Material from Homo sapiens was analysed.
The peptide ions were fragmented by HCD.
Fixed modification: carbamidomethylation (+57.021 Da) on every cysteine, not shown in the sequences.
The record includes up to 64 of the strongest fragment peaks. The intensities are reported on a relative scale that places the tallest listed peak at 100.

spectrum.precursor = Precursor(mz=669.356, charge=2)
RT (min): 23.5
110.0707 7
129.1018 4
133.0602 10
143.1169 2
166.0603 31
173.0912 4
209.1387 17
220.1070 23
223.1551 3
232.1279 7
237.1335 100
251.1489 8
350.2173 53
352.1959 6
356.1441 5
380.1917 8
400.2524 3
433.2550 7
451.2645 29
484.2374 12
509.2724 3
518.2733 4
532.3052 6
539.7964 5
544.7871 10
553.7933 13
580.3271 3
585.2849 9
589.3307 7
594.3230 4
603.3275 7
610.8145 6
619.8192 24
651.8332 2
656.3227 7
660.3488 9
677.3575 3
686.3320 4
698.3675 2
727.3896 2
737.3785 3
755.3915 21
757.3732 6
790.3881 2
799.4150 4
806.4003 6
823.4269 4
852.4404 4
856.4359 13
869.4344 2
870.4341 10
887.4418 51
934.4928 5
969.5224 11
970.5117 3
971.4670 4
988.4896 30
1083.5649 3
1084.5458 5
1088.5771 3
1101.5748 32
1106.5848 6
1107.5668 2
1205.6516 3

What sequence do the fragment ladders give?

Precursor m/z = 669.356, charge = 2+, neutral mass = 1336.697 Da.

Stepping through the y ions from the C-terminus, beginning from water plus a proton (19.018):
y1 133.0602: +114.0424 = N
y2 232.1279: +99.0677 = V
y? 532.3052: +300.1773 = residues not identified by this step
y? 790.3881: +258.0829 = a mass that would fit E + E
y? 887.4418: +97.0537 = P
y? 988.4896: +101.0478 = T
y? 1101.5748: +113.0852 = L/I
Last y -> MH+ (whole peptide): 236.13 = a gap that could be H + V

Starting from a proton (1.007), the b series reads from the N-terminus:
b2 237.1335: +236.1262 = a gap that could be H + V
b3 350.2173: +113.0838 = L/I
b4 451.2645: +101.0472 = T
b6 677.3575: +226.0930 = a gap that could be E + P
b7 806.4003: +129.0428 = E
b8 934.4928: +128.0925 = K
b10 1106.5848: +172.0920 = a gap that could be A + T
b11 1205.6516: +99.0668 = V
Whole peptide (MH+, less water) minus the last b ion: 114.04 = N

From b 677.3575, y 790.3881 and the neutral mass: 129.03 = E

Together the steps give [236.1262]LTPEEK[172.0920]VN, with each open stretch written as its mass. L stands for leucine or isoleucine, which have the same mass.

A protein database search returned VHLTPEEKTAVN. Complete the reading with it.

236.1262 Da is VH, whose residues add up to 236.127.
172.0920 Da is TA, whose residues add up to 172.085.
The peptide's calculated mass is 1336.699 Da.

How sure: very high
Ion assignments: 110.07 = Imm-H, 133.06 = y1, 173.09 = int(TA), 209.14 = a2, 223.16 = int(HL-CO), 232.13 = y2, 237.13 = b2, 251.15 = int(HL), 350.22 = b3, 352.20 = int(HLT), 356.14 = int(PEE), 400.25 = int(KTAV), 433.26 = b4-H2O, 451.26 = b4, 484.24 = int(PEEK), 509.27 = b9-H2O++, 518.27 = b9++, 532.31 = y5, 544.79 = b10-H2O++, 553.79 = b10++, 585.28 = int(PEEKT), 594.32 = b11-H2O++, 603.33 = b11++, 610.81 = y11-H2O++, 619.82 = y11++, 656.32 = int(PEEKTA), 660.35 = p-H2O++, 677.36 = b6, 790.39 = y7, 806.40 = b7, 869.43 = y8-H2O, 887.44 = y8, 934.49 = b8, 971.47 = y9-NH3, 988.49 = y9, 1083.56 = y10-H2O, 1084.55 = y10-NH3, 1088.58 = b10-H2O, 1101.57 = y10, 1106.58 = b10, 1205.65 = b11